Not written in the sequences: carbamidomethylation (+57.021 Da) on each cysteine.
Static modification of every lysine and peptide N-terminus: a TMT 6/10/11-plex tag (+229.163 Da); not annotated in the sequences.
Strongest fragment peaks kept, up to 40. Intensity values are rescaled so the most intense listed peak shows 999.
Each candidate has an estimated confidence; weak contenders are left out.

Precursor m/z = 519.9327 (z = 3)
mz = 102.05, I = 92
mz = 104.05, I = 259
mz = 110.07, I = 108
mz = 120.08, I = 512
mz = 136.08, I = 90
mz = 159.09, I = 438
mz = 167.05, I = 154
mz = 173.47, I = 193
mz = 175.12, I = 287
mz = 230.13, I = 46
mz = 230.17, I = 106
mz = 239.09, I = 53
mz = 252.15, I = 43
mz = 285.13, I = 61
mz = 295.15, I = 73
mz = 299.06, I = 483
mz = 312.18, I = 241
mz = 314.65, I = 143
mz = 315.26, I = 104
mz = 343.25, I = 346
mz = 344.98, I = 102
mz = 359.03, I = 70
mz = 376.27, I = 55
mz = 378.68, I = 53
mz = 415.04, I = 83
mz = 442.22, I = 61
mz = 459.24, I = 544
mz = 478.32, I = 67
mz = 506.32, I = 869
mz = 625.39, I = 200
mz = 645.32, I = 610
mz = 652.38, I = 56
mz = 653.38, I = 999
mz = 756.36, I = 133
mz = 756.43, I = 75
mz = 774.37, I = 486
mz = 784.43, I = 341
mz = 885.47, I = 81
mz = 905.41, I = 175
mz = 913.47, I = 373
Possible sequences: {"IYFMEWFHR": "firm, 99%"}
Theoretical neutral mass: 1556.7801 Da
Precursor error: -2.5 ppm
Share of listed intensity explained: 86%
Cleavages seen: 8 of 8
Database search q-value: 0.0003
Organism: Chaetomium thermophilum
Neutral mass: 1556.776 Da
Assignments:
mz = 102.05, I = 92, ion = immonium E
mz = 104.05, I = 259, ion = immonium M
mz = 110.07, I = 108, ion = immonium H
mz = 120.08, I = 512, ion = immonium F
mz = 136.08, I = 90, ion = immonium Y
mz = 159.09, I = 438, ion = immonium W
mz = 167.05, I = 154, ion = ?
mz = 173.47, I = 193, ion = ?
mz = 175.12, I = 287, ion = y1
mz = 230.13, I = 46, ion = y3^2
mz = 230.17, I = 106, ion = intact tag
mz = 239.09, I = 53, ion = ?
mz = 252.15, I = 43, ion = ?
mz = 285.13, I = 61, ion = internal FH
mz = 295.15, I = 73, ion = y2-17
mz = 299.06, I = 483, ion = ?
mz = 312.18, I = 241, ion = y2
mz = 314.65, I = 143, ion = y4-17^2
mz = 315.26, I = 104, ion = a1
mz = 343.25, I = 346, ion = b1
mz = 344.98, I = 102, ion = ?
mz = 359.03, I = 70, ion = ?
mz = 376.27, I = 55, ion = ?
mz = 378.68, I = 53, ion = y5-18^2
mz = 415.04, I = 83, ion = ?
mz = 442.22, I = 61, ion = y3-17
mz = 459.24, I = 544, ion = y3
mz = 478.32, I = 67, ion = a2
mz = 506.32, I = 869, ion = b2
mz = 625.39, I = 200, ion = a3
mz = 645.32, I = 610, ion = y4
mz = 652.38, I = 56, ion = ?
mz = 653.38, I = 999, ion = b3
mz = 756.36, I = 133, ion = y5-18
mz = 756.43, I = 75, ion = a4
mz = 774.37, I = 486, ion = y5
mz = 784.43, I = 341, ion = b4
mz = 885.47, I = 81, ion = a5
mz = 905.41, I = 175, ion = y6
mz = 913.47, I = 373, ion = b5

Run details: Source species: Thermochaetoides thermophila. The sample: strain: CGMCC 3.17990; material: mycelium; medium: CCM medium; time: 3 days growth; temperature: 30, 50 and 55 °C mixed in one TMT set; fraction: 17. Protein digestion was performed with trypsin. Spectra from Q Exactive Plus, fragmentation method HCD.